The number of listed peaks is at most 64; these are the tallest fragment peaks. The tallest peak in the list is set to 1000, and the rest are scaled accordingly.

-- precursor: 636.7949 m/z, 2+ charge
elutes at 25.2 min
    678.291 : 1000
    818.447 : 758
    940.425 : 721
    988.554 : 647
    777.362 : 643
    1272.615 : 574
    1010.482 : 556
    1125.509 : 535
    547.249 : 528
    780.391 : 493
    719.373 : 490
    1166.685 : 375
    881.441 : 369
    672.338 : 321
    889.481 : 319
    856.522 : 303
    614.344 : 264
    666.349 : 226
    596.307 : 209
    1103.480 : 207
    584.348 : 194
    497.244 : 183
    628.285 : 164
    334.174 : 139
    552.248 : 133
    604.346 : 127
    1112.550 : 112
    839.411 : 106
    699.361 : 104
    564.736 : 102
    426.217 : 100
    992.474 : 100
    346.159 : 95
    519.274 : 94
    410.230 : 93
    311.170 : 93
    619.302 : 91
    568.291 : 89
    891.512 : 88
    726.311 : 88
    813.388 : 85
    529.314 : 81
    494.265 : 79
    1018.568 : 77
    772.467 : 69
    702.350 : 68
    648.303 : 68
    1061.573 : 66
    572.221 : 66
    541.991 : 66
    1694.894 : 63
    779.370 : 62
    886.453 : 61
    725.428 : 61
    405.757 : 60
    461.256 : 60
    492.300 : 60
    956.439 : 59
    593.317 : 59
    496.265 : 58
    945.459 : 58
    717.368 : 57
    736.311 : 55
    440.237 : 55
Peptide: FDETNFIDGSK
ID confidence: near certain, 99%
Mods: none
Molecular formula: C56H81N13O21
Error: +6.5 ppm
Observed mass: 1271.575 Da
Order taken from the database: I7-K11
Ions assigned: y5 519.27 | y6 666.35 | y7 780.39 | y8 881.44 | y9 1010.48 | y10 1125.51 | y9-H2O 992.47 | precursor-NH3(2+) 628.29

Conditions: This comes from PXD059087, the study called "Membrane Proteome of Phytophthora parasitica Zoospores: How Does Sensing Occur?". The sample comes from Phytophthora nicotianae. Recorded for this sample: material: zoospore flagella membrane fraction; time: zoospore stage; medium: V8 liquid medium, then 2% water agar for 7 days, zoospores released in water; extract: membrane-enriched (Mem-PER), SDS-PAGE gel band in-gel tryptic digest. Proteins were subjected to digestion with trypsin. The mass spectrometer used for acquisition was timsTOF Pro.